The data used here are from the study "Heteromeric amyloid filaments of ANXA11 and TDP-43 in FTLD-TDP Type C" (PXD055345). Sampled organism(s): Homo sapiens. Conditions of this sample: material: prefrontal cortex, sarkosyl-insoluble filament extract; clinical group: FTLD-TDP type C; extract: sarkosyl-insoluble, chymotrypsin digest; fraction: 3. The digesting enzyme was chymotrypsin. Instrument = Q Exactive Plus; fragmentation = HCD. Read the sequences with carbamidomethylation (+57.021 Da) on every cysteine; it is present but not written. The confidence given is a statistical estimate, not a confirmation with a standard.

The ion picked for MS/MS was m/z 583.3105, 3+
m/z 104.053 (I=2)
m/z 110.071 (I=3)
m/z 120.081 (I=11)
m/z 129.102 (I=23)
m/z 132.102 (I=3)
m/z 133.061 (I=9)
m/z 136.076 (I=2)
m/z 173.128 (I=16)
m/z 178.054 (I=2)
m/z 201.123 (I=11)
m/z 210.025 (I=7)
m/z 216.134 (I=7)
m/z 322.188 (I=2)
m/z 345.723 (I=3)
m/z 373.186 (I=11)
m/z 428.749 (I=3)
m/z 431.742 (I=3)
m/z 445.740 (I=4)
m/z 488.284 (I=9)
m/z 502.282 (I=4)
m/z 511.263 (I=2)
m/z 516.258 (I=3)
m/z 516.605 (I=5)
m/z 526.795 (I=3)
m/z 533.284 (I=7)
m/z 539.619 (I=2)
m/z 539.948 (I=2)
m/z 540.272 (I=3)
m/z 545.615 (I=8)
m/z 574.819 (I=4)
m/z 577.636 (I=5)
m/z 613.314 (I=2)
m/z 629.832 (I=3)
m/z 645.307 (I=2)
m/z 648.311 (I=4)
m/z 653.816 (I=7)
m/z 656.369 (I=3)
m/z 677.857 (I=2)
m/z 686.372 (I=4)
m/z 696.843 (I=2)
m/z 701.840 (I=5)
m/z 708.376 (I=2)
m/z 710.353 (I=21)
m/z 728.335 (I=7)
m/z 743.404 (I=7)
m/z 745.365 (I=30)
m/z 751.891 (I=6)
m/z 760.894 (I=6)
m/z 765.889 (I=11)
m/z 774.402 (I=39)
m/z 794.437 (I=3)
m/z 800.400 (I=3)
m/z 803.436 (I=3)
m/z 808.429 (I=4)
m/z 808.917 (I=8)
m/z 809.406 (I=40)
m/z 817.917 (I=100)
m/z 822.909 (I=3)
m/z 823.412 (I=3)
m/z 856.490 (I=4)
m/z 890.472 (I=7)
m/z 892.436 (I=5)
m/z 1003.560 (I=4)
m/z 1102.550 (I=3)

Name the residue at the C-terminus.
It is asparagine (N).

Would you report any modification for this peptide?
No reportable modification.

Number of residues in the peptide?
A total of 14 residues.

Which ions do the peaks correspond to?
y(1) at 133.061; y(4) at 533.284; y(5) at 648.311; y(6) at 745.365; y(6) 2+ at 373.186; y(7) at 892.436; y(10) 2+ at 653.816; y(11) 2+ at 710.353; y(12) 2+ at 774.402; y(12) 3+ at 516.605; y(13) 2+ at 817.917; y(13) 3+ at 545.615; b(2) at 201.123; b(7) at 856.490; b(7) 2+ at 428.749; b(8) at 1003.560; b(8) 2+ at 502.282; b(11) 2+ at 686.372; b(13) 2+ at 808.429; y(4)-NH3 at 516.258; y(6)-NH3 at 728.335; y(10)-NH3 2+ at 645.307; y(11)-NH3 2+ at 701.840; y(12)-NH3 2+ at 765.889; y(13)-H2O 2+ at 808.917; y(13)-NH3 2+ at 809.406; b(11)-NH3 2+ at 677.857; a(2) at 173.128; prec-NH3 3+ at 577.636; SK internal at 216.134; PDRIM internal at 613.314; immonium M at 104.053; immonium F at 120.081

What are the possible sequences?
ISKIREEFPDRIMN
Posterior probability: 0.99